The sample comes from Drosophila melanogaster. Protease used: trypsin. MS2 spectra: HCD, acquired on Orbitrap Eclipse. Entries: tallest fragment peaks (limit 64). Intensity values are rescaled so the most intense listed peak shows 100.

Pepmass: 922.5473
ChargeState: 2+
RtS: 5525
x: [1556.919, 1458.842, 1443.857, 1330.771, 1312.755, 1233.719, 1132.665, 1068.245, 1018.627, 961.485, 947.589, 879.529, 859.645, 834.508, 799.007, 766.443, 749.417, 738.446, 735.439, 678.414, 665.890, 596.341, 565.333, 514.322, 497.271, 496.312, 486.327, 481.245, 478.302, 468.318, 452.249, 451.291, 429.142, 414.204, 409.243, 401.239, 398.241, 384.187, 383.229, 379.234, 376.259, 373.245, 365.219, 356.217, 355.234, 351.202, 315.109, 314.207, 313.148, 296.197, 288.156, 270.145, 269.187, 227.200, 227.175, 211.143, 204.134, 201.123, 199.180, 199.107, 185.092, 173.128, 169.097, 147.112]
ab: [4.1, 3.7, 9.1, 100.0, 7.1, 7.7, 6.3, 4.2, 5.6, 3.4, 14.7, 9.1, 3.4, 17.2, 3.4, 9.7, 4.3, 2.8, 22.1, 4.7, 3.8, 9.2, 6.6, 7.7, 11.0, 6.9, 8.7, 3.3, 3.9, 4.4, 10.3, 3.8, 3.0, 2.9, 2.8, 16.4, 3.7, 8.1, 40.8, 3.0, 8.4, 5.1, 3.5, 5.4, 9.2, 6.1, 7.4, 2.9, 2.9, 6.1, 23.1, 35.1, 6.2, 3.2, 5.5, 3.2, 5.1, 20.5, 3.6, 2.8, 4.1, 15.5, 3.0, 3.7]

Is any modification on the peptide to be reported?
Negative.

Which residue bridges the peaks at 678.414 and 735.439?
Peak-to-peak difference 57.025; matches glycine (G), residue mass 57.021.

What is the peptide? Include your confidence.
SLSLLPTNALVGLITFGK, very high, 99%

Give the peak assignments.
- 147.112: y1+
- 204.134: y2+
- 351.202: y3+
- 452.249: y4+
- 565.333: y5+
- 678.414: y6+
- 735.439: y7+
- 834.508: y8+
- 947.589: y9+
- 1018.627: y10+
- 1132.665: y11+
- 1233.719: y12+
- 1330.771: y13+
- 665.890: y13++
- 1443.857: y14+
- 201.123: b2+
- 288.156: b3+
- 401.239: b4+
- 514.322: b5+
- 1312.755: y13-H2O+
- 270.145: b3-H2O+
- 383.229: b4-H2O+
- 496.312: b5-H2O+
- 173.128: a2+
- 373.245: a4+
- 486.327: a5+
- 199.107: internal PT
- 199.180: internal LL-CO
- 211.143: internal LP
- 227.175: internal LL
- 296.197: internal LSL-H2O
- 313.148: internal PTN
- 314.207: internal LSL
- 384.187: internal PTNA
- 398.241: internal NALV
- 497.271: internal PTNAL
- 596.341: internal PTNALV

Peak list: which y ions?
y1, y2, y3, y4, y5, y6, y7, y8, y9, y10, y11, y12, y13 and y14.

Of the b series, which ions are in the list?
b2, b3, b4 and b5.